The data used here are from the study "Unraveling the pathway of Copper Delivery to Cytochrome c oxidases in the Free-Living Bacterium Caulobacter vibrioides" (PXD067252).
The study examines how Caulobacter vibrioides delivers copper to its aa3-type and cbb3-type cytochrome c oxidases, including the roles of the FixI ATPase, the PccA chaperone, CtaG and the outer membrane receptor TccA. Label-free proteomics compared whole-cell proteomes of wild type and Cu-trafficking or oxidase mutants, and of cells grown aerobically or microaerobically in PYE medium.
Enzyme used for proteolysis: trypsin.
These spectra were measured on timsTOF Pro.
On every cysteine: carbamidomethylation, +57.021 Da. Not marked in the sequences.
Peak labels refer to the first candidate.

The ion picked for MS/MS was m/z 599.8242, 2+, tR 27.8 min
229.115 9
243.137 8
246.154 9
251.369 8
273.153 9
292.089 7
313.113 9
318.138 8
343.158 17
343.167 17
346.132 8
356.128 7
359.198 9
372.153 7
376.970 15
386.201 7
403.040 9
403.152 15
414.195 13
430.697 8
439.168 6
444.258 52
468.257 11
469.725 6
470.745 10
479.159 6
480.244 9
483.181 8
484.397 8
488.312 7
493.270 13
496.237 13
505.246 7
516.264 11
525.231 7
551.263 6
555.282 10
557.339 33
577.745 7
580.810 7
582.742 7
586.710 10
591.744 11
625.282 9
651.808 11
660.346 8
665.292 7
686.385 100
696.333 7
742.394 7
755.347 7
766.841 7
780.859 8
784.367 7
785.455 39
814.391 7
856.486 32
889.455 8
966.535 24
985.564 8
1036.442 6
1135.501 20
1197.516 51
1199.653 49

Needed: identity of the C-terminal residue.
Arginine, R.

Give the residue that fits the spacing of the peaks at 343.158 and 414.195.
That is a gap of 71.037, so it matches alanine (A) (residue mass 71.037).

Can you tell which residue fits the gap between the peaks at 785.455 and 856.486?
Peak-to-peak difference 71.031; matches alanine (A), residue mass 71.037.

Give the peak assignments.
246.154 y2+ +AR | 444.258 y4+ +PT | 557.339 y5+ +I | 686.385 y6+ +E | 785.455 y7+ +V | 856.486 y8+ +A | 343.158 b3+ +VDQ | 414.195 b4+ +A | 966.535 y9-H2O+ | 496.237 b5-NH3+ | 625.282 b6-NH3+ | 386.201 a4+

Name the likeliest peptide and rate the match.
VDQAVEIPTAR
Reliability: 0.99

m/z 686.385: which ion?
For m/z 686.385, the assignment is y6+: the last 6 residues (EIPTAR), charge 1+.

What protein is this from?
DegQ-family trypsin-like serine prototease (CCNA_00738, A0A0H3C5F5), residues 142 to 152.

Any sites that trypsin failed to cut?
Count: 0.

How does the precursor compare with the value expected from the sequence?
Since the calculated m/z is 599.8250, the error works out to -1.3 ppm.